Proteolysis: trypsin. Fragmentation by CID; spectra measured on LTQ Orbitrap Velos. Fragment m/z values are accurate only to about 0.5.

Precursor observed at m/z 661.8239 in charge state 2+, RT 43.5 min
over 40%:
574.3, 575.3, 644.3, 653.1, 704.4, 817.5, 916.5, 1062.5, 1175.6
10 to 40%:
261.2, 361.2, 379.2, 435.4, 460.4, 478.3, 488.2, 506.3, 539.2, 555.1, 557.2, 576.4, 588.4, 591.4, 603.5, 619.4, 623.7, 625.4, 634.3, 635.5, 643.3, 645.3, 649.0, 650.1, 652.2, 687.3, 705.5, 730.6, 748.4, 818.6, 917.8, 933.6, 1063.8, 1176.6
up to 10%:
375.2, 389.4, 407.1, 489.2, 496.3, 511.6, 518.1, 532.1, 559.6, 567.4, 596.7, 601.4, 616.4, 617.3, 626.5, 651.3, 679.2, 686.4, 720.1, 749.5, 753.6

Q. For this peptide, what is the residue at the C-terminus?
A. E = glutamate.

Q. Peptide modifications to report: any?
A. None to report.

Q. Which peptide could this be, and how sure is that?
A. ADGYVLEGKELE (confidence 99%)

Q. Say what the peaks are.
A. 261.2 -> y2, 379.2 -> a4, 407.1 -> b4, 478.3 -> a5, 488.2 -> b5-18, 506.3 -> b5, 575.3 -> y5, 576.4 -> y5 M+1, 588.4 -> b11^2, 591.4 -> a6, 601.4 -> b6-18, 619.4 -> b6, 653.1 -> precursor-18^2, 704.4 -> y6, 705.5 -> y6 M+1, 748.4 -> b7, 749.5 -> b7 M+1, 817.5 -> y7, 818.6 -> y7 M+1, 916.5 -> y8, 933.6 -> b9, 1062.5 -> b10, 1175.6 -> b11, 1176.6 -> b11 M+1

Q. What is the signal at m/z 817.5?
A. Ion: y7. m/z: 817.5. Corresponds to the last 7 residues (LEGKELE), charge 1+.

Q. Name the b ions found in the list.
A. b4, b5, b6, b7, b9, b10 and b11.